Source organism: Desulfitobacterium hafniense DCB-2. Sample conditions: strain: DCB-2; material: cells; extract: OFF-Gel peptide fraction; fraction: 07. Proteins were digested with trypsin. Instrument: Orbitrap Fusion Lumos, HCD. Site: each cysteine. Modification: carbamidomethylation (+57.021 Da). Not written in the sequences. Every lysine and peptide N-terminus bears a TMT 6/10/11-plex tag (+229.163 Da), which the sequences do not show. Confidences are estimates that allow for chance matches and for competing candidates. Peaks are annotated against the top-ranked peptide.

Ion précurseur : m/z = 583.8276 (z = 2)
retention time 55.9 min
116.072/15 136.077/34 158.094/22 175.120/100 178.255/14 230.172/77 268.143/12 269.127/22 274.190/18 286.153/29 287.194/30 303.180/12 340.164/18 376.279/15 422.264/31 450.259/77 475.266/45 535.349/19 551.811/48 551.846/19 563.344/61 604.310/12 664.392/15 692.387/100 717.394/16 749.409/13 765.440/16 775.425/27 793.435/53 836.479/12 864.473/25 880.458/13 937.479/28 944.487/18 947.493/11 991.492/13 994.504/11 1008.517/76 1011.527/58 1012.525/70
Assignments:
mz,ion
175.120,y(1) +R
303.180,y(2) +Q
475.266,y(4) +TA
604.310,y(5) +E
717.394,y(6) +I
880.458,y(7) +Y
287.194,b(1) +G
450.259,b(2) +Y
563.344,b(3) +I
692.387,b(4) +E
793.435,b(5) +T
864.473,b(6) +A
158.094,y(1)-NH3
286.153,y(2)-NH3
775.425,b(5)-H2O
422.264,a(2)
535.349,a(3)
664.392,a(4)
765.440,a(5)
836.479,a(6)
136.077,imm Y
230.172,cleaved tag
Proposed peptide: GYIETAQR (0.99)
Mods: only the fixed ones
Elemental formula: C48[13C]4H84N13[15N]O16
Error: +9.6 ppm
Protein match: Helix-turn-helix domain-containing protein (Dhaf_0353, B8G1P7)
Residues: 311-318
Taxon: Desulfitobacterium hafniense
Neutral mass: 1165.641 Da